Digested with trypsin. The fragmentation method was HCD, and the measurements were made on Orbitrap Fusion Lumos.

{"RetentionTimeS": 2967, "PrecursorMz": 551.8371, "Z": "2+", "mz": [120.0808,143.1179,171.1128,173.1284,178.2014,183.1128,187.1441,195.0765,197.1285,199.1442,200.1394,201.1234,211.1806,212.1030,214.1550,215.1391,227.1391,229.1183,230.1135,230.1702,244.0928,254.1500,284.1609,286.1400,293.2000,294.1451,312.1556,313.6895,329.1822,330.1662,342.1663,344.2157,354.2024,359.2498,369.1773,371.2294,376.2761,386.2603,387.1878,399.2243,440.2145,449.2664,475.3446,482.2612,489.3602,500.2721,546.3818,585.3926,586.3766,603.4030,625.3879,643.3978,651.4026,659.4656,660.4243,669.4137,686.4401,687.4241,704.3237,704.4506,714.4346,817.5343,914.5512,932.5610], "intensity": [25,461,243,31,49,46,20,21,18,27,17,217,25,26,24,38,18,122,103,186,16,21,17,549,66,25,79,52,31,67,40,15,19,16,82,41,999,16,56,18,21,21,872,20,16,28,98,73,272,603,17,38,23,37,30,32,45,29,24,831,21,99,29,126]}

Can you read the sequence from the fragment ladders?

Precursor: m/z 551.8371; charge: 2+; neutral mass: 1101.660 Da.

The y ions, taken from the C-terminus, build up from water plus a proton (19.018):
y1 376.2761: +357.2583 = K(+229.16)
y2 475.3446: +99.0685 = V
y3 603.4030: +128.0584 = Q
y4 704.4506: +101.0476 = T
y5 817.5343: +113.0837 = L/I
y6 932.5610: +115.0267 = D
MH+ exceeds the last y ion by 170.11, corresponding to a gap that fits A + V, or G + L/I (order open)

Reading from the N-terminal end, the b series starts at a proton (1.007):
b2 171.1128: +170.1055 = a gap that fits A + V, or G + L/I (order open)
b3 286.1400: +115.0272 = D
b4 399.2243: +113.0843 = L/I
b5 500.2721: +101.0478 = T
Final b -> MH+ less water: 584.38 = an unread stretch

These singly charged ions give only part of the sequence: (170.1055 Da)DLTQVK(tmt). L = Leu or Ile.

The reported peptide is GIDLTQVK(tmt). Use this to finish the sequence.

The gap of 170.1055 is GI, calculated 170.106.
Peptide mass: 1101.660 Da (calculated).

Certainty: very high, 99%
Fragment annotation: 376.2761 = y1 | 475.3446 = y2 | 603.4030 = y3 | 704.4506 = y4 | 817.5343 = y5 | 932.5610 = y6 | 171.1128 = b2 | 286.1400 = b3 | 399.2243 = b4 | 500.2721 = b5 | 359.2498 = y1-NH3 | 585.3926 = y3-H2O | 586.3766 = y3-NH3 | 686.4401 = y4-H2O | 687.4241 = y4-NH3 | 344.2157 = y4-NH3++ | 914.5512 = y6-H2O | 482.2612 = b5-H2O | 143.1179 = a2 | 371.2294 = a4 | 187.1441 = internal LT-CO | 197.1285 = internal LT-H2O | 201.1234 = internal ID-CO | 212.1030 = internal TQ-H2O | 215.1391 = internal LT | 229.1183 = internal ID | 230.1135 = internal TQ | 312.1556 = internal DLT-H2O | 329.1822 = internal TQV | 330.1662 = internal DLT | 230.1702 = whole tag